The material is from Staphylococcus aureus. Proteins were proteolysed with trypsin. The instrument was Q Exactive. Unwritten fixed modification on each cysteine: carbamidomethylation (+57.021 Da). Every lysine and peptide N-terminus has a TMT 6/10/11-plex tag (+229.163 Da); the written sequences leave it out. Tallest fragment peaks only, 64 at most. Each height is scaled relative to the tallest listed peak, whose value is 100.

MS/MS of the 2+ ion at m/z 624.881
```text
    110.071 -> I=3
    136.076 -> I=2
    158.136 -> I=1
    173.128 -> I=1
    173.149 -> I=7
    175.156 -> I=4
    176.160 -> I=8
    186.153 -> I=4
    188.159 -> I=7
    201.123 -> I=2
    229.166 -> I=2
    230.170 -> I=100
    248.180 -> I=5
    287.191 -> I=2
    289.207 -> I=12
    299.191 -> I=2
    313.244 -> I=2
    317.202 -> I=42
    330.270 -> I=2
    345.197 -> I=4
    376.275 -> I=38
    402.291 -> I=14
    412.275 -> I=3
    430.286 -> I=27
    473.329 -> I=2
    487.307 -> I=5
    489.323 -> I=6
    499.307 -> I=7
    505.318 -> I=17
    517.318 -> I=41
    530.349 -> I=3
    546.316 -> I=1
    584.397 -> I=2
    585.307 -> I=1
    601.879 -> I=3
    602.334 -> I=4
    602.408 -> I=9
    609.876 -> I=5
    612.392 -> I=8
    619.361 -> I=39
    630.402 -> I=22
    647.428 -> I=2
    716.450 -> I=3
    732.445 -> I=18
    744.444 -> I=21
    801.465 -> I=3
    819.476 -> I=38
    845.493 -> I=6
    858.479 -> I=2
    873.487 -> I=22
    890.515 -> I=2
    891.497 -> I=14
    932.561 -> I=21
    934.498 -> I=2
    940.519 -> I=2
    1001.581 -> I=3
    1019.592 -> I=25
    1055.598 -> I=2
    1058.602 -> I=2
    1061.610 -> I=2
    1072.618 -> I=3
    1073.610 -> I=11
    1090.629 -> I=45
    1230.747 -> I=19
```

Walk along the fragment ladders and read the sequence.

Since the precursor at m/z 624.881 has charge 2+, its neutral mass is 1247.747 Da.

y series read C-terminus first; origin at water plus a proton (19.018):
y1 376.275: +357.257 = K(+229.16)
y2 505.318: +129.043 = E
y3 619.361: +114.043 = N
y4 732.445: +113.084 = L/I
y5 819.476: +87.031 = S
y6 932.561: +113.085 = L/I
Difference between MH+ and the last y ion: 316.19 = S with the terminal +229.16

b series, N-terminal residue first, counted from a proton (1.007):
b1 317.202: +316.195 = S with the terminal +229.16
b2 430.286: +113.084 = L/I
b3 517.318: +87.032 = S
b4 630.402: +113.084 = L/I
b5 744.444: +114.042 = N
b6 873.487: +129.043 = E
From the last b ion to the whole peptide (MH+ - H2O): 357.26 = K(+229.16)

SLSINEK, calculated mass 1247.749 Da, is the peptide that was matched. Telling L from I takes more than these masses.

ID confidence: very strong, 99%
Ions assigned: 230.170 tag ion, 317.202 b1, 517.318 b3, 619.361 y3, 376.275 y1, 819.476 y5, 430.286 b2, 630.402 b4, 873.487 b6, 744.444 b5, 932.561 y6, 732.445 y4, 505.318 y2, 402.291 a2, 289.207 a1, 602.408 a4, 612.392 b4-H2O, 499.307 b3-H2O, 845.493 a6, 489.323 a3, 487.307 y2-H2O, 602.334 y3-NH3, 412.275 b2-H2O, 716.450 a5, 801.465 y5-H2O, 201.123 internal-LS, 173.128 internal-LS-CO